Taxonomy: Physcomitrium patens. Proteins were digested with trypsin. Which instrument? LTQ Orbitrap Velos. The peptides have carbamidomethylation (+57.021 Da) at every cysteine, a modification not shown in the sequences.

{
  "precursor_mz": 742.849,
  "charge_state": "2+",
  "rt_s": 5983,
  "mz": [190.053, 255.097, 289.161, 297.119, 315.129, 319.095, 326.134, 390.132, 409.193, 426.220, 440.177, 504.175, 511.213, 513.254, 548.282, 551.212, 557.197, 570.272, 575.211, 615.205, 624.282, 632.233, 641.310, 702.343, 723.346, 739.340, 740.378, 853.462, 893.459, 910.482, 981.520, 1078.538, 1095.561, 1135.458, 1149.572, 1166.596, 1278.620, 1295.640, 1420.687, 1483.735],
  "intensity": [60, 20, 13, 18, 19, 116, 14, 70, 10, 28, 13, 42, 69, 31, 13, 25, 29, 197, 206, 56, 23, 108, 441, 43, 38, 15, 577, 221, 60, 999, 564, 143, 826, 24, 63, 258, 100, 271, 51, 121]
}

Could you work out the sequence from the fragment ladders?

The neutral mass calculated from the precursor m/z 742.849 and charge 2+ is 1483.683 Da.

y series, reading in from the C-terminus, initial value water plus a proton (19.018):
y2 289.161: +270.143 = perhaps N + R (order unknown)
y3 426.220: +137.059 = H
y4 513.254: +87.034 = S
y5 570.272: +57.018 = G
y6 641.310: +71.038 = A
y7 740.378: +99.068 = V
y8 853.462: +113.084 = L/I
y9 910.482: +57.020 = G
y10 981.520: +71.038 = A
y11 1095.561: +114.041 = N
y12 1166.596: +71.035 = A
y13 1295.640: +129.044 = E
Remainder from the last y ion to MH+: 189.05 = M(+15.99) with the terminal +42.01

From the N-terminus, the b series, with one proton (1.007) as its origin:
b1 190.053: +189.046 = M(+15.99) with the terminal +42.01
b2 319.095: +129.042 = E
b3 390.132: +71.037 = A
b4 504.175: +114.043 = N
b5 575.211: +71.036 = A
b6 632.233: +57.022 = G

From these steps alone: [Acetyl]-M[Oxidation]EANAGLVAGSH<gap 270.143>. L = Leu or Ile.

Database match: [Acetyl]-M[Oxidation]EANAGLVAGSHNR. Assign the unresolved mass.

270.143: NR, 270.144 by calculation
Calculated mass 1483.684 Da; observed 1483.683 Da.

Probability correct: 99%
Peak annotations: 289.161 y2 +NR; 426.220 y3 +H; 513.254 y4 +S; 570.272 y5 +G; 641.310 y6 +A; 740.378 y7 +V; 853.462 y8 +L; 910.482 y9 +G; 981.520 y10 +A; 1095.561 y11 +N; 548.282 y11^2+; 1166.596 y12 +A; 1295.640 y13 +E; 190.053 b1 +[Acetyl]-M[Oxidation]; 319.095 b2 +E; 390.132 b3 +A; 504.175 b4 +N; 575.211 b5 +A; 632.233 b6 +G; 409.193 y3-NH3; 624.282 y6-NH3; 723.346 y7-NH3; 893.459 y9-NH3; 1078.538 y11-NH3; 1149.572 y12-NH3; 1278.620 y13-NH3; 255.097 b2-CH4SO; 326.134 b3-CH4SO; 440.177 b4-CH4SO; 511.213 b5-CH4SO; 557.197 b5-H2O; 615.205 b6-NH3; 297.119 EAN-H2O internal; 315.129 EAN internal